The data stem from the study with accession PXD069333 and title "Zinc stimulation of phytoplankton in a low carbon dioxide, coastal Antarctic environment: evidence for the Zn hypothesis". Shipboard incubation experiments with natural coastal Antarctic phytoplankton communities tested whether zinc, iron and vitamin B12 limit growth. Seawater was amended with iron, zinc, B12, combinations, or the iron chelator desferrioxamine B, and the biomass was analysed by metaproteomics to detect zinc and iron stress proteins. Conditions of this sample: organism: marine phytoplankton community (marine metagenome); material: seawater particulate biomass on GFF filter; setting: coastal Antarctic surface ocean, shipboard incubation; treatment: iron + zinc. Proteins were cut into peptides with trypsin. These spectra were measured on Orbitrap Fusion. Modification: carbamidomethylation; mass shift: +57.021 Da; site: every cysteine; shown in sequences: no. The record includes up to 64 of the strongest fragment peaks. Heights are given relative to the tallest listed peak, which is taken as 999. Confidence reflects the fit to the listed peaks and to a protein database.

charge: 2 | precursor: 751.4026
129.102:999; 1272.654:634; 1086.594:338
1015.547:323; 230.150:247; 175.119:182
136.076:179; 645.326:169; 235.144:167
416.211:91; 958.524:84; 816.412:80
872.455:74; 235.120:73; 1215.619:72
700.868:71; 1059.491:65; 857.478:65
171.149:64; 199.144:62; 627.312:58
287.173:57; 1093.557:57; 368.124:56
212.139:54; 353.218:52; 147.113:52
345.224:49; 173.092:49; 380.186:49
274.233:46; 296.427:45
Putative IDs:
1) TKGEAGTGNIVEAVR | 99%
Formula: C62H108N20O23
Monoisotopic mass: 1500.7896 Da
Share of listed intensity explained: 53%
Backbone bonds with an ion: 9 of 14
Observed mass: 1500.791 Da
Peak assignments: y1 = 175.12, b2-H2O = 212.14, b2 = 230.15, b3 = 287.17, y3 = 345.22, b4 = 416.21, b7-H2O = 627.31, b7 = 645.33, y14++ = 700.87, y8 = 857.48, y9 = 958.52, y10 = 1015.55, y11 = 1086.59, y12 = 1215.62, y13 = 1272.65